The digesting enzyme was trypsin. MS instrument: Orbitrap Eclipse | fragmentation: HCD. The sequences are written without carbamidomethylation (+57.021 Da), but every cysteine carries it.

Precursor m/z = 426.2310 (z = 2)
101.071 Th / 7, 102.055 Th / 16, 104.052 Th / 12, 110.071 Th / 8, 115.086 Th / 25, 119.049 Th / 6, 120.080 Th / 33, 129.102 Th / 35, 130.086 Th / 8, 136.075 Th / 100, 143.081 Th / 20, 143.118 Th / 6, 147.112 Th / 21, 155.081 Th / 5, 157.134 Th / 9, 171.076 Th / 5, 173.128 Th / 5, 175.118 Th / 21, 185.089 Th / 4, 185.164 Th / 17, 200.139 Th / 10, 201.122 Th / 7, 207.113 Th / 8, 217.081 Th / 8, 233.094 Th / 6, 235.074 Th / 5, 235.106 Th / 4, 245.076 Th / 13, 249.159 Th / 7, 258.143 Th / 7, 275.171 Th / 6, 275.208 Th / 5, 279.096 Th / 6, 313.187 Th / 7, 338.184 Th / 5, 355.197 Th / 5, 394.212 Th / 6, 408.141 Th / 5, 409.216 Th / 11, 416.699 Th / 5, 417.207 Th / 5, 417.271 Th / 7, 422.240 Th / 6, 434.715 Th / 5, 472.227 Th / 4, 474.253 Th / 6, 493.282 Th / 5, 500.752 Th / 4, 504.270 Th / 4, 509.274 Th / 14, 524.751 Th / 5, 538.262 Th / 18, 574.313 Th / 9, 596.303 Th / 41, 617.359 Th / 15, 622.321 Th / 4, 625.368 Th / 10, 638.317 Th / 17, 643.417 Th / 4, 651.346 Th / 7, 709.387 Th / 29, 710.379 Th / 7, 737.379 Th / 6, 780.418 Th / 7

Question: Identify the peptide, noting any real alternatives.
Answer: AALSSFQK
Reliability: 0.99

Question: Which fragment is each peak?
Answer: 101.071 -> Imm-Q, 115.086 -> a2, 120.080 -> Imm-F, 129.102 -> y1-H2O, 130.086 -> y1-NH3, 143.081 -> b2, 147.112 -> y1, 258.143 -> y2-NH3, 275.171 -> y2, 355.197 -> y6 2+, 422.240 -> y3, 509.274 -> y4, 596.303 -> y5, 709.387 -> y6, 780.418 -> y7

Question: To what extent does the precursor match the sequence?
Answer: m/z calculated: 426.2347. Resulting error: -8.7 ppm.